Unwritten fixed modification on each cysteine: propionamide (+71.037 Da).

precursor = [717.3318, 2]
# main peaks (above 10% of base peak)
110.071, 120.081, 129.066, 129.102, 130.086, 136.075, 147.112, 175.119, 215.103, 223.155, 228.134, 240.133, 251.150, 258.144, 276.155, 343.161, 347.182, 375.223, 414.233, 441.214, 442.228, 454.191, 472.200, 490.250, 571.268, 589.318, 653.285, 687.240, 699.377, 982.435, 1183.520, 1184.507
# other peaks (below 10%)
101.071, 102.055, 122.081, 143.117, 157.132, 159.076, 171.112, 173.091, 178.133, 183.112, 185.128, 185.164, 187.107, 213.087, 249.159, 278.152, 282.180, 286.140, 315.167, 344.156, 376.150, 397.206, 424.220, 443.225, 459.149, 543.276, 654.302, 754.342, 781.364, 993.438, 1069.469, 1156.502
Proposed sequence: HINSPMTPDYMK (0.99)
PTMs: none | Chemical formula: C62H96N16O19S2 | Monoisotopic mass: 1432.6479 Da | Bond coverage: 8 of 11 | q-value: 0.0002 | Stretches of unproven order: H1-I2, P5-M6, P8-D9
Fragment matches: 223.16: a2, 129.10: y1-H2O, 110.07: H immonium, 251.15: b2, 147.11: y1, 136.08: Y immonium, 1183.52: y10, 347.18: b3-H2O, 130.09: y1-NH3, 982.44: y8, 441.21: y3, 278.15: y2, 993.44: b9, 1069.47: y9, 376.15: internal-PDY, 315.17: internal-INS, 781.36: b7, 754.34: y6, 1156.50: b10

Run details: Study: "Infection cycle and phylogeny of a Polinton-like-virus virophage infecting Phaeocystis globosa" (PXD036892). Proteolytic enzyme: trypsin. Ion dissociation was performed by HCD.